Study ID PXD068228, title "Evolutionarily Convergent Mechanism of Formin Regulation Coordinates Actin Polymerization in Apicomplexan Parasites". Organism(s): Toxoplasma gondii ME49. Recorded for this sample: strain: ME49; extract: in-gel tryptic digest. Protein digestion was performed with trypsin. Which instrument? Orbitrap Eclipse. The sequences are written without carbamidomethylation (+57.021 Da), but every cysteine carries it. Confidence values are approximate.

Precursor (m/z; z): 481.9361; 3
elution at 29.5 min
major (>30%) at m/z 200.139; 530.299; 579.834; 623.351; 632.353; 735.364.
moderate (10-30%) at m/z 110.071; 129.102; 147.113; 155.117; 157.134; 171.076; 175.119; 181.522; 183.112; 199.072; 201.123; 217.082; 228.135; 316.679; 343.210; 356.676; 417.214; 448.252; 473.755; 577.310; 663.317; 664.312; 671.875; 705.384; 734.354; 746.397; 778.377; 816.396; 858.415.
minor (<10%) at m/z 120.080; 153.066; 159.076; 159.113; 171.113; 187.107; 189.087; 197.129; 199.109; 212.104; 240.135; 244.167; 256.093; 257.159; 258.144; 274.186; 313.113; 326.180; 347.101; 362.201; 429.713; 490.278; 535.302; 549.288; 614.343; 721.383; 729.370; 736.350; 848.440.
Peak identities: 175.119 (y1); 746.397 (y6); 417.214 (y7++); 473.755 (y8++); 530.299 (y9++); 579.834 (y10++); 623.351 (y11++); 671.875 (y12++); 448.252 (y12+++); 199.109 (b2); 729.370 (y6-NH3); 816.396 (y7-NH3); 614.343 (y11-H2O++); 171.113 (a2); 258.144 (a3)
Proposed peptide: TPSVLLSGEQTRR (99%)
Mods: none
Chemical formula: C60H106N20O21
Theoretical neutral mass: 1442.7841 Da
Precursor error: +1.6 ppm
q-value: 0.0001
From protein: ADA2-A transcriptional co-activator SAGA component (TGME49_217050, A0A125YNL9)
Residues: 224-236
Species: Toxoplasma gondii
Residues the ladder does not order: G8-R12